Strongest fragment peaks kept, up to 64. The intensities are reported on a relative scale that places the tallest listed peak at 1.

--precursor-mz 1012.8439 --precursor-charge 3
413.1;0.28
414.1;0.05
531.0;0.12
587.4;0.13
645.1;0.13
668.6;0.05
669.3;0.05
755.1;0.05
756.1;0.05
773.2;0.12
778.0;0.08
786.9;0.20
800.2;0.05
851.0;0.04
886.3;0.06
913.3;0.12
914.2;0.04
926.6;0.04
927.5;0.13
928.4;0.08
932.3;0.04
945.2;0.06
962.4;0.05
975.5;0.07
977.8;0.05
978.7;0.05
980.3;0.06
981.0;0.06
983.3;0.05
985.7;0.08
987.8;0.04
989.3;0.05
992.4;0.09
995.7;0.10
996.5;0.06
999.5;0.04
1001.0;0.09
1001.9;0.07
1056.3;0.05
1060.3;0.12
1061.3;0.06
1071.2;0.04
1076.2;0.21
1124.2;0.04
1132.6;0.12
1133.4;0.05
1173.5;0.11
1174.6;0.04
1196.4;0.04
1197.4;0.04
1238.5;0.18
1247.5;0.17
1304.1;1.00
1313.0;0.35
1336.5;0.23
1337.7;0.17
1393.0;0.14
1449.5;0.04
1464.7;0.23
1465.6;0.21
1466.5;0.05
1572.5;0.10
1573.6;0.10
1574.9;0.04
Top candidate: [+229.1629]-DNIIDLFLYQPQYLNAIQTMC[+57.0215]PH
Match confidence: 99%
Runners-up: none found
Theoretical neutral mass: 3035.5088 Da
Cleavages seen: 13 of 22
Source protein: Eukaryotic translation initiation factor 3 subunit E (Eif3e, P60229)
Precursor neutral mass: 3035.510 Da
Specificity: one end was not made by the enzyme
Order taken from the database: D1-D5, P11-L14, N15-A16, P22-H23
Peak labels: 413.1 y3; 645.1 y5; 773.2 y6; 886.3 y7; 1071.2 y9; 1572.5 y13; 786.9 y13++; 851.0 y14++; 932.3 y15++; 800.2 b5; 913.3 b6; 1060.3 b7; 1173.5 b8; 587.4 b8++; 1336.5 b9; 1464.7 b10; 983.3 b14++; 1076.2 b16++; 1132.6 b17++; 1196.4 b18++; 1247.5 b19++; 1313.0 b20++; 1393.0 b21++; 755.1 y6-H2O; 1238.5 b19-H2O++ or b19-NH3++; 1304.1 b20-H2O++ or b20-NH3++; 414.1 y3 13C; 914.2 b6 13C; 1061.3 b7 13C; 1174.6 b8 13C; 1337.7 b9 13C; 1465.6 b10 13C; 1573.6 y13 13C

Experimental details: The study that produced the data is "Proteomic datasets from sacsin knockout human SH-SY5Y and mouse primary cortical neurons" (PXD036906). Sample source (organism): Mus musculus. Digest: trypsin. Ion dissociation was performed by CID. MS2 resolution: low (0.5 m/z tolerance).